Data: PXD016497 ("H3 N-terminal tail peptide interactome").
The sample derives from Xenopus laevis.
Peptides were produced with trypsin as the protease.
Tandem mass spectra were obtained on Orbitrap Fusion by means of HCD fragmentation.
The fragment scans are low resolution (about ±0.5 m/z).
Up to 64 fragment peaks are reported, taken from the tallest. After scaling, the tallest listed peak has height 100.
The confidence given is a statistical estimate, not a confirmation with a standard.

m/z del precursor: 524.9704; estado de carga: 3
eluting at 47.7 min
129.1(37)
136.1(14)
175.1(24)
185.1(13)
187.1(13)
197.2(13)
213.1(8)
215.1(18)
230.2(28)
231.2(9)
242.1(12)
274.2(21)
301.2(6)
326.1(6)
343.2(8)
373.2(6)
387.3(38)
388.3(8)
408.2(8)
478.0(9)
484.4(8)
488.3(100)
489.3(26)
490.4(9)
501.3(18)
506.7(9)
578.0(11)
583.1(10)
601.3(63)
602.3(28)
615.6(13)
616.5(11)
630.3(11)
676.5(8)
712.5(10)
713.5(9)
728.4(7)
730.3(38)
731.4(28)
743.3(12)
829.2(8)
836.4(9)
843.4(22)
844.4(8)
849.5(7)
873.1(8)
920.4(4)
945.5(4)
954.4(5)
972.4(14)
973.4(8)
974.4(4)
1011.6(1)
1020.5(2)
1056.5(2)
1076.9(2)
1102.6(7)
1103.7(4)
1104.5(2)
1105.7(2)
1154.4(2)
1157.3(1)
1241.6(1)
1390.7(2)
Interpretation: TQLKGSDLEITLVR (confidence 0.99)
Modified residues: none
Monoisotopic mass: 1571.8883 Da
Backbone bonds with an ion: 8 of 13
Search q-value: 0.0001
Precursor neutral mass: 1571.889 Da
Residues the ladder does not order: T1-Q2, G5-E9
Annotated peaks:
175.1,y1+
213.1,b2-NH3+
230.2,b2+
274.2,y2+
301.2,y5++
326.1,b3-NH3+
343.2,b3+
387.3,y3+
388.3,y3+ iso1
478.0,b9-H2O++
488.3,y4+
489.3,y4+ iso1
601.3,y5+
602.3,y5+ iso1
615.6,y11++ or b6+
712.5,y6-H2O+ or b7-H2O+
730.3,y6+ or b7+
843.4,b8+ or y7+
954.4,b9-H2O+
972.4,b9+
973.4,b9+ iso1
1102.6,y10+
1103.7,y10+ iso1